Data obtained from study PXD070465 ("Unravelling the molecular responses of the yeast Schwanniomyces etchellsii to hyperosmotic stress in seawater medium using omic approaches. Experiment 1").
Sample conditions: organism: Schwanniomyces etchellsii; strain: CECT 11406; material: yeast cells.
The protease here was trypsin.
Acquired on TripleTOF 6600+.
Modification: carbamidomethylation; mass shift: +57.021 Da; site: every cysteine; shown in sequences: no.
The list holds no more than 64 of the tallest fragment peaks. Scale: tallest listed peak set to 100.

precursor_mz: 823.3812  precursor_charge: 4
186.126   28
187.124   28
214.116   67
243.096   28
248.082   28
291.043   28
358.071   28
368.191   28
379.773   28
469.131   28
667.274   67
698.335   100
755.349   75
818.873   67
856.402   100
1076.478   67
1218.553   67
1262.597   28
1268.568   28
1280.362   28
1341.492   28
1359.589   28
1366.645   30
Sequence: NVTGTSAHTTAPLDSSNHTGTGAGAGATGPSHDSR (toss-up, 60%)
Precursor neutral mass: 3289.496 Da
Fragment matches:
- a2, 186.126
- b2, 214.116
- y6, 698.335
- y7, 755.349
- y18++, 818.873
- y8, 856.402
- b28++, 1268.568
- b14, 1366.645